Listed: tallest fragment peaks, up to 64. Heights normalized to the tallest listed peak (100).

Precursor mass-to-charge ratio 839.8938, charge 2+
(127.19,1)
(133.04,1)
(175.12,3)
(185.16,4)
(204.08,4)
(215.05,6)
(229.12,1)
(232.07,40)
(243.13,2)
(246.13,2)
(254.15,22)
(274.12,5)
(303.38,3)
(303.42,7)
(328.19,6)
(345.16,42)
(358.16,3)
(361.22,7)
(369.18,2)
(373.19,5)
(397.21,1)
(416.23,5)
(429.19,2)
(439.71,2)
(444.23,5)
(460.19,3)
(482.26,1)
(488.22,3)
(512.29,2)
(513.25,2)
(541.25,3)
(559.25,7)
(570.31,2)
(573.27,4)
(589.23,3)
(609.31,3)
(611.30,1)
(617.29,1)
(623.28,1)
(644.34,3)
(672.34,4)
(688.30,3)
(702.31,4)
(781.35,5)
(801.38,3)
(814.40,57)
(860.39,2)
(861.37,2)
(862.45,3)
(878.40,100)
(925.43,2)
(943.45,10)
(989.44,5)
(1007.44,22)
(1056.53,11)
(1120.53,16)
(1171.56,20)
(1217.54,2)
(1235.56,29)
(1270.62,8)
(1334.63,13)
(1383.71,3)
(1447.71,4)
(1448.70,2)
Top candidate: AC(+57.02)LVDLEPGTM(+15.99)DSVR
Confidence in the match: confident
Competing matches: none close
Modified residues: carbamidomethylation on C2 and oxidation on M11
Chemical formula: C68H115N19O26S2
Explained intensity: 85%
Cleavages seen: 10 of 14
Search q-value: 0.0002
Species: Stylophora pistillata
Residues the ladder does not order: A1-C2, G9-T10, M11-D12, S13-V14
Peak identities:
(127.19,1) ?
(133.04,1) imm. C(cam)
(175.12,3) y1
(185.16,4) ?
(204.08,4) a2
(215.05,6) ?
(229.12,1) DL internal
(232.07,40) b2
(243.13,2) LE internal
(246.13,2) C(+57.02)L-CO internal
(254.15,22) ?
(274.12,5) C(+57.02)L internal
(303.38,3) ?
(303.42,7) ?
(328.19,6) LVD internal
(345.16,42) b3
(358.16,3) DLE internal
(361.22,7) y3
(369.18,2) ?
(373.19,5) C(+57.02)LV internal
(397.21,1) ?
(416.23,5) a4
(429.19,2) ?
(439.71,2) y8^2
(444.23,5) b4
(460.19,3) ?
(482.26,1) ?
(488.22,3) C(+57.02)LVD internal
(512.29,2) ?
(513.25,2) ?
(541.25,3) b5-H2O
(559.25,7) b5
(570.31,2) ?
(573.27,4) ?
(589.23,3) ?
(609.31,3) ?
(611.30,1) ?
(617.29,1) ?
(623.28,1) y5
(644.34,3) a6
(672.34,4) b6
(688.30,3) ?
(702.31,4) ?
(781.35,5) y7
(801.38,3) b7
(814.40,57) y8-CH4SO
(860.39,2) y8-H2O
(861.37,2) y8-NH3
(862.45,3) ?
(878.40,100) y8
(925.43,2) ?
(943.45,10) y9-CH4SO
(989.44,5) y9-H2O
(1007.44,22) y9
(1056.53,11) y10-CH4SO
(1120.53,16) y10
(1171.56,20) y11-CH4SO
(1217.54,2) y11-H2O
(1235.56,29) y11
(1270.62,8) y12-CH4SO
(1334.63,13) y12
(1383.71,3) y13-CH4SO
(1447.71,4) y13
(1448.70,2) ?

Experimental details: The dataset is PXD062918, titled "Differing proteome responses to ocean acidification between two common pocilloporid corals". The sample was prepared from Stylophora pistillata. Sample conditions: material: whole body tissue; treatment: seawater pCO2 ~480 ppm (control); time: 62 days; medium: seawater at 28 C; method: Q Exactive HF, label-free. Digestion was done with trypsin. Fragmentation by HCD.